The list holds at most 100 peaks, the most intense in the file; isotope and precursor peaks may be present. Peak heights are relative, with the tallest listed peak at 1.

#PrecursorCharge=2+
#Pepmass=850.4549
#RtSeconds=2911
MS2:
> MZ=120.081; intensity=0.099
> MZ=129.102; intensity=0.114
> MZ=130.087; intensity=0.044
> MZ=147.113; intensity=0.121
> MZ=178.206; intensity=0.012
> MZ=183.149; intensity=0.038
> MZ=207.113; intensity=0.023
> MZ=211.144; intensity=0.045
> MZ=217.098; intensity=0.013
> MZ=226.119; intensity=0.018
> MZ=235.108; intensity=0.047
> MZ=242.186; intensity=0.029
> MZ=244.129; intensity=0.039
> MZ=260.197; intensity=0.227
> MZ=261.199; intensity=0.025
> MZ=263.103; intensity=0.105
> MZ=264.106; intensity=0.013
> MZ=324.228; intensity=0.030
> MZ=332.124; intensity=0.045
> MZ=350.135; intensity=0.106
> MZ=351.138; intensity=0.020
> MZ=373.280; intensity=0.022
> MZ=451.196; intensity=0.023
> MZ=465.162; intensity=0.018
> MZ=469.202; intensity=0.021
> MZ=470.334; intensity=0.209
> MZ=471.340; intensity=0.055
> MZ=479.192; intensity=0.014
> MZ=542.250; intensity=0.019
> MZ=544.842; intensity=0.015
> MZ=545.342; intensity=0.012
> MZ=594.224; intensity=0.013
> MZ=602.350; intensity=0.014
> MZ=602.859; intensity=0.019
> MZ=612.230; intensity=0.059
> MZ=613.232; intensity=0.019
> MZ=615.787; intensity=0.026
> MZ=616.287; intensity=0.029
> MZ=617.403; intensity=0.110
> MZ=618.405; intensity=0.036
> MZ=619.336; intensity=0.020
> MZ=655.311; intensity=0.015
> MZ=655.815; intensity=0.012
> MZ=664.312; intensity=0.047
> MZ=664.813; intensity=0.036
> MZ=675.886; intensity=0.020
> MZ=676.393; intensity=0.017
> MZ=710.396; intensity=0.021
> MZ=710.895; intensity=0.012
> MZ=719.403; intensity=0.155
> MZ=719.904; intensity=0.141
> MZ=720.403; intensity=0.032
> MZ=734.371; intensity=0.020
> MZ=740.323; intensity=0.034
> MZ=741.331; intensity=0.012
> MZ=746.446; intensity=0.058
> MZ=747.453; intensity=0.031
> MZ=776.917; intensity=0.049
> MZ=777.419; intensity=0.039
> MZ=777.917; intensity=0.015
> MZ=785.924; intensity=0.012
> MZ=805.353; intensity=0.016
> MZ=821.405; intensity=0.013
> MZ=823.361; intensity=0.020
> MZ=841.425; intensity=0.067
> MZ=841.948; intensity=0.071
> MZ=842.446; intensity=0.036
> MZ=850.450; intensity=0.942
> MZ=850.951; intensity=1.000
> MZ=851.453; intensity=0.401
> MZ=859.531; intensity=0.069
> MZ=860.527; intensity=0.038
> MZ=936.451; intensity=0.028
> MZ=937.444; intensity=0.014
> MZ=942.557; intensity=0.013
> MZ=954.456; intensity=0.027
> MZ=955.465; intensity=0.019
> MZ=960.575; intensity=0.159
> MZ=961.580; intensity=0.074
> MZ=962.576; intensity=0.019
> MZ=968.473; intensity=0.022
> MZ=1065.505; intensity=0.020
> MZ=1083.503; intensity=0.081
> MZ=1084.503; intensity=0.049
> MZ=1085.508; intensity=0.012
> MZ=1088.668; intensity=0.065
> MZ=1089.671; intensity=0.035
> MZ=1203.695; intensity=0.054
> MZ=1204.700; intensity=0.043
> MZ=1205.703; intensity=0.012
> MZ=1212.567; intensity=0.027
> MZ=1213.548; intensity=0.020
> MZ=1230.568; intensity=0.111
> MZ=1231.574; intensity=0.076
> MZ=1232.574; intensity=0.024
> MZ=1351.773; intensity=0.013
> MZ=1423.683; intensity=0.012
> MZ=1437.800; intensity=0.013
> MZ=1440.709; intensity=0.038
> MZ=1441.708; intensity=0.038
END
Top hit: FDSFDKTIEFPILK
Reliability: 99%
PTMs: none | Error: +4.9 ppm | Explained intensity: 94% | Observed mass: 1698.895 Da | Residues whose order the peaks leave open: none
Assignments: immonium F 120.081, y1-H2O 129.102, y1-NH3 130.087, y1 147.113, internal PI-CO 183.149, internal PI 211.144, a2 235.108, y2-H2O 242.186, internal DK 244.129, y2 260.197, y2 iso1 261.199, b2 263.103, b2 iso1 264.106, internal PIL 324.228, b3-H2O 332.124, b3 350.135, b3 iso1 351.138, y3 373.280, internal DSFD 465.162, y4 470.334, y4 iso1 471.340, b4-H2O 479.192, b9(2+) 542.250, y9(2+) 544.842, y9(2+) iso1 545.342, b5-H2O 594.224, y10(2+) 602.350, y10(2+) iso1 602.859, b5 612.230, b5 iso1 613.232, b10(2+) 615.787, b10(2+) iso1 616.287, y5 617.403, y5 iso1 618.405, b11-H2O(2+) 655.311, b11-H2O(2+) iso1 655.815, b11(2+) 664.312, b11(2+) iso1 664.813, y11(2+) 675.886, y11(2+) iso1 676.393, y12-H2O(2+) 710.396, y12-H2O(2+) iso1 710.895, y12(2+) 719.403, y12(2+) iso1 719.904, y12(2+) iso2 720.403, b6 740.323, b6 iso1 741.331, y6 746.446, y6 iso1 747.453, y13(2+) 776.917, y13(2+) iso1 777.419, y13(2+) iso2 777.917, b7-H2O 823.361, prec(2+) 850.450, prec(2+) iso1 850.951, prec(2+) iso2 851.453, y7 859.531, y7 iso1 860.527, b8-H2O 936.451, b8-H2O iso1 937.444, y8-H2O 942.557, b8 954.456, b8 iso1 955.465, y8 960.575, y8 iso1 961.580, y8 iso2 962.576, b9 1083.503, b9 iso1 1084.503, b9 iso2 1085.508, y9 1088.668, y9 iso1 1089.671, y10 1203.695, y10 iso1 1204.700, y10 iso2 1205.703, b10-H2O 1212.567, b10-NH3 1213.548, b10 1230.568, b10 iso1 1231.574, b10 iso2 1232.574, b12-NH3 1423.683, y12 1437.800, b12 1440.709, b12 iso1 1441.708

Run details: Instrument: Orbitrap Fusion ETD (fragmentation by HCD). No biological sample was used; the peptides were synthesised.